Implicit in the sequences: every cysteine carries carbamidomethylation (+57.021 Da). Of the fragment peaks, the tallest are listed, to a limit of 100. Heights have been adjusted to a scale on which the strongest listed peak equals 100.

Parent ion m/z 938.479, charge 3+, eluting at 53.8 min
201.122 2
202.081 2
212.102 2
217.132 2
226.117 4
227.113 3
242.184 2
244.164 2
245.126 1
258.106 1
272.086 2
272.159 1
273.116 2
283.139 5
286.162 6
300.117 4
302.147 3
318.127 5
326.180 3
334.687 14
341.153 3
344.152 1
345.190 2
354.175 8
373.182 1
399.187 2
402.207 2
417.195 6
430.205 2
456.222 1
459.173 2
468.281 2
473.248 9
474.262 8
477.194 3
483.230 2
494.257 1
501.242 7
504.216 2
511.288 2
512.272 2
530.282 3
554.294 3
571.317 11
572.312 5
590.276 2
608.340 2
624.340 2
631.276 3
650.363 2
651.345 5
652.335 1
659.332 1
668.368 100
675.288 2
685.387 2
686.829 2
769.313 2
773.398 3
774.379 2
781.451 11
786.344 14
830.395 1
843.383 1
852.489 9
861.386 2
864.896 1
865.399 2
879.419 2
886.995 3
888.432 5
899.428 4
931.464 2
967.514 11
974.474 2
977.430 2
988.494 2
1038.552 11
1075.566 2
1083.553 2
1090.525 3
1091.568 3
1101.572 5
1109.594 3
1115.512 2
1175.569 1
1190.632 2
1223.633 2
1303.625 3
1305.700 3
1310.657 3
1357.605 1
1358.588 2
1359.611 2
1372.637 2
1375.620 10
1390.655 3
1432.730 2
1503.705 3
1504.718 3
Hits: {"STEVLKDGTGISDSLSNAADALPPPTTR": "confident"}
Mods: none; Calculated monoisotopic mass: 2812.4090 Da; Cleavages seen: 19 of 27; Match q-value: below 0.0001; Source protein: Mitochondrial carrier protein (PHATRDRAFT_39648, B7G988); Neutral mass: 2812.415 Da; Order not fixed by the main ion series: S1-E3, K6-D7, G8-T9, S12-D13, P25-R28
Interpreted peaks: 474.262 y4, 571.317 y5, 286.162 y5++, 668.368 y6, 334.687 y6++, 781.451 y7, 852.489 y8, 967.514 y9, 1038.552 y10, 1109.594 y11, 1223.633 y12, 1310.657 y13, 318.127 b3, 417.195 b4, 530.282 b5, 773.398 b7, 931.464 b9, 988.494 b10, 1101.572 b11, 1303.625 b13, 1390.655 b14, 888.432 b18++, 554.294 y5-NH3, 650.363 y6-H2O, 651.345 y6-NH3, 1091.568 y11-H2O, 300.117 b3-H2O, 399.187 b4-H2O, 512.272 b5-H2O, 1083.553 b11-H2O, 686.829 b14-H2O++, 879.419 b18-H2O++, 201.122 int IS, 202.081 int SN, 242.184 int LK, 258.106 int AAD, 272.159 int TGI, 273.116 int SNA, 344.152 int SNAA, 494.257 int PPPTT

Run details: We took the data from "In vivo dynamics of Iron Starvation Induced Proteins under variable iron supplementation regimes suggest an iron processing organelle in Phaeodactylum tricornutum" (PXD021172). Species sampled: Phaeodactylum tricornutum. Experimental condition: material: cells. The proteins underwent trypsin digestion. Instrument: Q Exactive Plus.